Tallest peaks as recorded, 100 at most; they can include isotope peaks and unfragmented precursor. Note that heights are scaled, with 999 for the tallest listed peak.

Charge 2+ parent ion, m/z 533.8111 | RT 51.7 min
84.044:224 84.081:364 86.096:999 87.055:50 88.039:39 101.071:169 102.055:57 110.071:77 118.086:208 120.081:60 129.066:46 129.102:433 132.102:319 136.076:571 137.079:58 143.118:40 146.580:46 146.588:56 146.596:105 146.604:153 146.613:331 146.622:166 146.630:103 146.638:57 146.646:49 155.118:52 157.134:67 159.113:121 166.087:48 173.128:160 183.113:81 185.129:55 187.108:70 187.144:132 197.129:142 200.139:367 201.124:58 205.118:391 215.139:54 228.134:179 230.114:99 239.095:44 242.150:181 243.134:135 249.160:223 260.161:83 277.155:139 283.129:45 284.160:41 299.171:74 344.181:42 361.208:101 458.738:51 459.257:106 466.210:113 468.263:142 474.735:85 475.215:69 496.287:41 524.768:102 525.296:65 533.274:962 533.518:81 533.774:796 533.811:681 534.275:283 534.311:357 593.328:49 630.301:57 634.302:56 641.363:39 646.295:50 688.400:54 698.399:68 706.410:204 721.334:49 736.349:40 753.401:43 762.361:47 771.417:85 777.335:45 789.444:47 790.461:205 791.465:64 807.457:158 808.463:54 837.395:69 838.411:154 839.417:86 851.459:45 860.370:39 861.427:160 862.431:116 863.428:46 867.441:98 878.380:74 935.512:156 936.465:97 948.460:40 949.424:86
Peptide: YLKSTITQI
Match confidence: 99%
Monoisotopic mass: 1065.6070 Da; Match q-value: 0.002; Organism: Homo sapiens; Stretches of unproven order: Y1-L2, K3-T5
Peak annotations:
m/z 86.10: imm. L/I
m/z 533.81: p^2
m/z 136.08: imm. Y
m/z 84.08: imm. K-17
m/z 534.31: p^2 13C
m/z 132.10: y1
m/z 84.04: imm. Q-17
m/z 249.16: a2
m/z 790.46: y7
m/z 706.41: b6
m/z 242.15: y2-18
m/z 101.07: imm. Q
m/z 807.46: b7
m/z 935.51: b8
m/z 468.26: b8^2
m/z 277.16: b2
m/z 243.13: y2-17
m/z 459.26: b8-18^2
m/z 361.21: y3
m/z 260.16: y2
m/z 525.30: p-17^2
m/z 791.47: y7 13C
m/z 137.08: imm. Y 13C
m/z 688.40: b6-18
m/z 808.46: b7 13C
m/z 593.33: b5
m/z 789.44: b7-18
m/z 344.18: y3-17

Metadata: Sampled organism(s): Homo sapiens. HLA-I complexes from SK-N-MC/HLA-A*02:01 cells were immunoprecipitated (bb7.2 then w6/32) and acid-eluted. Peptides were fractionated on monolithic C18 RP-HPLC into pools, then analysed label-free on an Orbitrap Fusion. Conditions of this sample: run type: fraction series; strain: SK-N-MC expressing HLA-A*02:01; material: cells; health: Ewing sarcoma; treatment: interferon gamma; dose: 100 IU/mL; time: 24 h; extract: HLA class I peptides (bb7.2 immunoprecipitation); fraction: 8. No protease was added before measurement. Acquisition: HCD on Orbitrap Fusion.